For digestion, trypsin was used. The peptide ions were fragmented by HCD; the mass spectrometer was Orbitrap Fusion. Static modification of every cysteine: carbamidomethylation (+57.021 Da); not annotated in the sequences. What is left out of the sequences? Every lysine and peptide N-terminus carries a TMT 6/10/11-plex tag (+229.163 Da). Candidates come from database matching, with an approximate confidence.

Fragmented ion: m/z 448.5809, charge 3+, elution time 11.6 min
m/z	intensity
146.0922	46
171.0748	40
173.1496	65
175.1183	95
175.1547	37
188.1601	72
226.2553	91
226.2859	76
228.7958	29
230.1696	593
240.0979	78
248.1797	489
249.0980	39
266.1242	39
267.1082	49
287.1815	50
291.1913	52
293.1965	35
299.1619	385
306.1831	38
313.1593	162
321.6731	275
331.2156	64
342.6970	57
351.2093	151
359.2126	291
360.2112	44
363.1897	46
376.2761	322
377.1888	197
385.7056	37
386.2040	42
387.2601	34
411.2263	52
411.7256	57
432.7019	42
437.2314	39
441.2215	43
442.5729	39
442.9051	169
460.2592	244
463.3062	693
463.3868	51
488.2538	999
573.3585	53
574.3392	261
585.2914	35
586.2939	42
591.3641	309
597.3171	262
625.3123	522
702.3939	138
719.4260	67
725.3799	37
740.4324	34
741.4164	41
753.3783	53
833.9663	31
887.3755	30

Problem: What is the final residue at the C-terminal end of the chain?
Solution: Lysine, symbol K.

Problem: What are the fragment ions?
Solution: 376.2761 = y1 | 463.3062 = y2 | 591.3641 = y3 | 719.4260 = y4 | 360.2112 = y4^2+ | 359.2126 = b1 | 488.2538 = b2 | 625.3123 = b3 | 313.1593 = b3^2+ | 753.3783 = b4 | 377.1888 = b4^2+ | 441.2215 = b5^2+ | 573.3585 = y3-H2O | 574.3392 = y3-NH3 | 287.1815 = y3-H2O^2+ | 702.3939 = y4-NH3 | 351.2093 = y4-H2O^2+ | 432.7019 = b5-NH3^2+ | 331.2156 = a1 | 460.2592 = a2 | 597.3171 = a3 | 725.3799 = a4 | 442.5729 = precursor-H2O^3+ | 442.9051 = precursor-NH3^3+ | 249.0980 = internal-EH-H2O | 266.1242 = internal-HQ | 267.1082 = internal-EH | 230.1696 = intact tag

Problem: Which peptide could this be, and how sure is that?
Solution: EEHQQSK
Probability correct: 99%

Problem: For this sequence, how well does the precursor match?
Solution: The error is -2.8 ppm relative to the theoretical m/z of 448.5822.

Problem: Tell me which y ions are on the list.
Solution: y1, y2, y3 and y4.